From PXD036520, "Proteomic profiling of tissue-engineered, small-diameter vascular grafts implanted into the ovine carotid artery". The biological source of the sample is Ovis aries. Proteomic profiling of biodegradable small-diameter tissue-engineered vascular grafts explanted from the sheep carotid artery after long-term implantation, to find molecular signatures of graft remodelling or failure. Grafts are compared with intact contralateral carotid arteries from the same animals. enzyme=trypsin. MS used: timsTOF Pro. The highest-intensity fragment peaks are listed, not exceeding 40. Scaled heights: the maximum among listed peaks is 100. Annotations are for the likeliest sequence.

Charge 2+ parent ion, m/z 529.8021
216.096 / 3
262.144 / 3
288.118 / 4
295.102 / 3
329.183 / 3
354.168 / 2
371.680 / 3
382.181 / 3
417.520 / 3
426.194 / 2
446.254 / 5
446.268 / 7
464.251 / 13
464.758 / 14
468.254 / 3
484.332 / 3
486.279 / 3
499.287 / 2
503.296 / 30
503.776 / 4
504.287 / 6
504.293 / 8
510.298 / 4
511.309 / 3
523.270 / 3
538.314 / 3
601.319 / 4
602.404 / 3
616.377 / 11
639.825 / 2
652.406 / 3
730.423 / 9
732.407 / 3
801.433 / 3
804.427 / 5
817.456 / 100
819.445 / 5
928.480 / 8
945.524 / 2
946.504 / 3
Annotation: {"y4": 446.268, "y5 +G": 503.296, "y6 +L": 616.377, "y7 +N": 730.423, "y8 +S": 817.456, "y9 +Q": 945.524, "b3 +IQS": 329.183, "y9-17": 928.480, "y9-18^2": 464.251, "b4-17": 426.194}
Best candidate: IQSNLGALSR
Match confidence: near certain
Competing matches: none
Molecular formula: C44H79N15O15 | Theoretical neutral mass: 1057.5880 Da | Matched intensity: 62% | Bonds covered: 6 of 9 | Order not shown by the fragments: A7-R10